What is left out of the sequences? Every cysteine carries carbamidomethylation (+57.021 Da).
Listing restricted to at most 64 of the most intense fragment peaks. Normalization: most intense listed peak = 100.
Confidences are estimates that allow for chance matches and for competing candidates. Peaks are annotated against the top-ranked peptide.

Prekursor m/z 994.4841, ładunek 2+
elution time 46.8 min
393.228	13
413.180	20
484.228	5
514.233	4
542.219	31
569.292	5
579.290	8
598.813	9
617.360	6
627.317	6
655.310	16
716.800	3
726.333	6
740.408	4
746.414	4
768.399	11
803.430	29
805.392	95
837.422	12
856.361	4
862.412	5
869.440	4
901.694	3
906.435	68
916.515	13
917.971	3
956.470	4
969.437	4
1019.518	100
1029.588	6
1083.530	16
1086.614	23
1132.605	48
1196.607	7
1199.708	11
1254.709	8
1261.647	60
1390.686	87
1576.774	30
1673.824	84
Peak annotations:
y3	393.228
y5	579.290
y7	805.392
y8	906.435
y9	1019.518
y10	1132.605
y11	1261.647
y12	1390.686
y13	1576.774
y14	1673.824
y14^2+	837.422
b7	856.361
b8	969.437
internal PWEEI	655.310
internal PWEEIL	768.399
Ranked matches:
1. GWAPWEEILTPEADFAR (confidence 0.99)
PTMs: none
Chemical formula: C93H130N22O27
Calculated monoisotopic mass: 1986.9476 Da
Error: +3.1 ppm
Cleavages seen: 10 of 16
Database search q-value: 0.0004
Measured neutral mass: 1986.954 Da
Residues the ladder does not order: G1-A3, P11-E12, A13-D14, F15-R17

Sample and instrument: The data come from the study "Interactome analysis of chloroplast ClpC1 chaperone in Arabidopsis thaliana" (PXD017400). organism=Arabidopsis thaliana. Experimental condition: material: rosette leaf, StrepTactin affinity eluate. Digestion: trypsin. For these measurements the instrument was Q Exactive.